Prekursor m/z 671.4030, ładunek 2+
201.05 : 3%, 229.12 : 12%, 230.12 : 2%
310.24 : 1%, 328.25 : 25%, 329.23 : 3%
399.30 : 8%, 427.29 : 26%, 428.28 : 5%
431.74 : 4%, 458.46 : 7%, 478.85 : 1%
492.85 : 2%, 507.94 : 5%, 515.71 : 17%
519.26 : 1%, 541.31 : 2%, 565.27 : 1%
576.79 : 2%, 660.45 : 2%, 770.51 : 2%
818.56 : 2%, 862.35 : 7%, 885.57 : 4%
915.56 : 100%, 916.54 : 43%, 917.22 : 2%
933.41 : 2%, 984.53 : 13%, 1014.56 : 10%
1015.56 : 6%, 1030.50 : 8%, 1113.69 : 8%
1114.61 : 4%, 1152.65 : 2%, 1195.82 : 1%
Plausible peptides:
#1 VEVVPSASSLLIK | 99%
Formula: C61H108N14O19
Monoisotopic mass: 1340.7915 Da
Mass error: -0.1 ppm
Intensity explained: 78%
Residues whose order the peaks leave open: V1-E2, S6-A7, S8-K13
Assigned peaks: a2 at 201.05, b2 at 229.12, b3-H2O at 310.24, b3 at 328.25, a4 at 399.30, b4 at 427.29, b4+i at 428.28, y9(2+) at 458.46, y10(2+) at 507.94, y6 at 660.45, y8 at 818.56, y9 at 915.56, y9+i at 916.54, y10 at 1014.56, y10+i at 1015.56, y11 at 1113.69, y11+i at 1114.61

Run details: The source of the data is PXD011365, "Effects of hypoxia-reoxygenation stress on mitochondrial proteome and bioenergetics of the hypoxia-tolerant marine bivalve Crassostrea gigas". The sample material stems from Magallana gigas. Sample conditions: material: gill mitochondria; extract: phosphoprotein-enriched mitochondrial proteins. enzyme=trypsin. MS2 resolution: low (0.5 m/z tolerance).